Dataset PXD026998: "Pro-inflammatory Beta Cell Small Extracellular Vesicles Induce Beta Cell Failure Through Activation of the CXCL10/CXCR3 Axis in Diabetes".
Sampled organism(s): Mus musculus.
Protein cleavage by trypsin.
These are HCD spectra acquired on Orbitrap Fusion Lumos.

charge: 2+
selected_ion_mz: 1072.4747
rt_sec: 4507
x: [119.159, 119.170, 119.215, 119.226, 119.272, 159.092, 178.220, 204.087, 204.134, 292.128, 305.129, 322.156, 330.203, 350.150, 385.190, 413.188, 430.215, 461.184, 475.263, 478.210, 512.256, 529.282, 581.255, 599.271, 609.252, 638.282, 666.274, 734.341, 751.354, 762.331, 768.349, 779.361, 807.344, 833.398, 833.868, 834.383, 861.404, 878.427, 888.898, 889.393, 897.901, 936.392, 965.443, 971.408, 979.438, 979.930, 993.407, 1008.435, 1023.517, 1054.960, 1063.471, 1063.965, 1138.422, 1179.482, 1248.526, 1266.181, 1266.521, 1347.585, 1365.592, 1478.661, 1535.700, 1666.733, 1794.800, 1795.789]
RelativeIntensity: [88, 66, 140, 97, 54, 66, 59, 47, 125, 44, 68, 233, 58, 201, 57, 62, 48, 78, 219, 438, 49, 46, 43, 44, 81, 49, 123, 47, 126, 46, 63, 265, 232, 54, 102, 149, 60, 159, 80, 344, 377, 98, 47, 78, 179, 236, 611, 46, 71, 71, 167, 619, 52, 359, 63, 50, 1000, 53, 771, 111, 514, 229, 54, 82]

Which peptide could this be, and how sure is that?
WYQMGIVSWGEGC[+57.0215]DRDGK
Chance of being right: 0.99

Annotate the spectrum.
204.134 → y(2)
475.263 → y(4)
807.344 → y(7)
936.392 → y(8)
993.407 → y(9)
1179.482 → y(10)
1266.521 → y(11)
1365.592 → y(12)
1478.661 → y(13)
1535.700 → y(14)
768.349 → y(14)(2+)
1666.733 → y(15)
833.868 → y(15)(2+)
1794.800 → y(16)
897.901 → y(16)(2+)
979.438 → y(17)(2+)
350.150 → b(2)
478.210 → b(3)
609.252 → b(4)
666.274 → b(5)
779.361 → b(6)
878.427 → b(7)
965.443 → b(8)
1248.526 → y(11)-H2O
1347.585 → y(12)-H2O
888.898 → y(16)-H2O(2+)
889.393 → y(16)-NH3(2+)
461.184 → b(3)-NH3
762.331 → b(6)-NH3
861.404 → b(7)-NH3
322.156 → a(2)
581.255 → a(4)
638.282 → a(5)
1063.471 → parent-H2O(2+)
1063.965 → parent-NH3(2+)
292.128 → int. YQ
430.215 → int. QMGI
159.092 → Imm-W
1795.789 → y(16)+i

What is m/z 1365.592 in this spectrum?
m/z 1365.592 is y(12): the last 12 residues (VSWGEGCDRDGK), charge 1+.

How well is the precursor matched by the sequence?
m/z calculated: 1072.4698. Resulting error: +4.5 ppm.